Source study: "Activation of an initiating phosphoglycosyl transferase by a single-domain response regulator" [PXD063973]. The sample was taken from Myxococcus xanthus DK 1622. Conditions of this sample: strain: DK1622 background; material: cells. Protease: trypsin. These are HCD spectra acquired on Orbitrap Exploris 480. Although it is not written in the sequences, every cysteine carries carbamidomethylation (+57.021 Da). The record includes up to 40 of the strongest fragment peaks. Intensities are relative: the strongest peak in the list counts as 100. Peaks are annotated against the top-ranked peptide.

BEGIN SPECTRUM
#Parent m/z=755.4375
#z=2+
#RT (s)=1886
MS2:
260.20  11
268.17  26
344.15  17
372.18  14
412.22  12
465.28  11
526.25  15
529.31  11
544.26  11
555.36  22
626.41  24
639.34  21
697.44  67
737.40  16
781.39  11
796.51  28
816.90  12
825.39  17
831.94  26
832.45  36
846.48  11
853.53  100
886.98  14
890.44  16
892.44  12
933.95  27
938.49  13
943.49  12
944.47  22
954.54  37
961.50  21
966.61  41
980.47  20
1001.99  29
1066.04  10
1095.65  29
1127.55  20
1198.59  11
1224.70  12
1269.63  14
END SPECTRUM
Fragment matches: y(5) (555.36) | y(7) +AA (697.44) | y(8) +V (796.51) | y(9) +G (853.53) | y(10) +L (966.61) | y(11) +E (1095.65) | y(12) +E (1224.70) | b(5) (544.26) | b(3)-H2O (268.17) | b(5)-H2O (526.25) | b(6)-H2O (639.34) | internal LEE (372.18)
Ranked matches:
  ATLEELGVAAPLVAR (very strong)
Elemental formula: C67H116N18O21
Mass error: +2.8 ppm
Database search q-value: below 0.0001